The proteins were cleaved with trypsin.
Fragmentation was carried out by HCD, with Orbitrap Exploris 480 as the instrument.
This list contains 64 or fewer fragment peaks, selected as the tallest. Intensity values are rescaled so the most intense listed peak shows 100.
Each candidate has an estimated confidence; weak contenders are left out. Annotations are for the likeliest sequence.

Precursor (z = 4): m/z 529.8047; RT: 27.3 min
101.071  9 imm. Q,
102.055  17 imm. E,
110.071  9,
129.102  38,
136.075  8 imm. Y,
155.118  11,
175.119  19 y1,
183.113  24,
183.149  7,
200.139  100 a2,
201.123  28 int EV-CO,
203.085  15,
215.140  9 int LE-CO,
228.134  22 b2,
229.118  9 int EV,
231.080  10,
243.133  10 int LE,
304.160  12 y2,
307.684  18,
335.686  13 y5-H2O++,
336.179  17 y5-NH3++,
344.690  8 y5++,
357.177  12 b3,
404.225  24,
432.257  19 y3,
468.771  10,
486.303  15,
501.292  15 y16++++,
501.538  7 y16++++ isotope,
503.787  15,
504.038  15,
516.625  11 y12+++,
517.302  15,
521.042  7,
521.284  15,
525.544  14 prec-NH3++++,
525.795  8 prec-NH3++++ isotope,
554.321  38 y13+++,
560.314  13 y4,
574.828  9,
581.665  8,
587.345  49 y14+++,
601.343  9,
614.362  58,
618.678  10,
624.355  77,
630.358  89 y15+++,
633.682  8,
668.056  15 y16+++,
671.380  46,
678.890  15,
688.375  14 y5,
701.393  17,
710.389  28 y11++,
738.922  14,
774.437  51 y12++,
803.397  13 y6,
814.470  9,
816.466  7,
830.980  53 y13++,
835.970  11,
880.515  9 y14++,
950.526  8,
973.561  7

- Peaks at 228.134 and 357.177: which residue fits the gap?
  The gap is 129.043, which matches glutamate (E), residue mass 129.043.

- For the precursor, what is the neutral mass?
  2115.190 Da, obtained as 4 × (m/z − 1.00728).

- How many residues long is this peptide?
  It contains 17 residues.

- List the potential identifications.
  NLEVLKLRYALDQQKER [secure]